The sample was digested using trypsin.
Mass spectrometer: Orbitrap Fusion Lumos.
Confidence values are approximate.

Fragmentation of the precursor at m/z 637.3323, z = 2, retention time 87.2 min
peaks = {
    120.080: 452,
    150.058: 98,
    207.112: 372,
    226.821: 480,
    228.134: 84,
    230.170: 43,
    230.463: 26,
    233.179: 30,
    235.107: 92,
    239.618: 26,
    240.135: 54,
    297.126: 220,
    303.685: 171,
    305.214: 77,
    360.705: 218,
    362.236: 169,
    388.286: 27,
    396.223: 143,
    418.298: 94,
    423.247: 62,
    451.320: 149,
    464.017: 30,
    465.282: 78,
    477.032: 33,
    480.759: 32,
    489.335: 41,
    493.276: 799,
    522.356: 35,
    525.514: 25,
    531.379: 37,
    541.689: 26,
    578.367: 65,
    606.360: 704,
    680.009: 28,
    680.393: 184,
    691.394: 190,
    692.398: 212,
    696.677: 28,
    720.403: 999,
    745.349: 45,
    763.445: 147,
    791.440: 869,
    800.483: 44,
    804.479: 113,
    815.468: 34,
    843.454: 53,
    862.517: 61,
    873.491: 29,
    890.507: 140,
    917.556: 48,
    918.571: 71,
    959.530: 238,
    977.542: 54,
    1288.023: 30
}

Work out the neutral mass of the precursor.
1272.650 Da, from (m/z − 1.00728) × 2.

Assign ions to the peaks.
- 150.058: y(1)+ +M
- 297.126: y(2)+ +F
- 362.236: b(1)+ +(+304.21)-G
- 493.276: b(2)+ +M
- 606.360: b(3)+ +I
- 720.403: b(4)+ +N
- 791.440: b(5)+ +A
- 890.507: b(6)+ +V
- 977.542: b(7)+ +S
- 959.530: b(7)-H2O+
- 465.282: a(2)+
- 578.367: a(3)+
- 763.445: a(5)+
- 862.517: a(6)+
- 207.112: internal SF-CO
- 228.134: internal IN
- 235.107: internal SF
- 120.080: imm(F)
- 305.214: tag ion

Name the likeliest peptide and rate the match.
(+304.21)-GMINAVSFM
Est. probability: 0.99

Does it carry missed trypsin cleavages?
None were missed.

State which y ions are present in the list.
y1 and y2.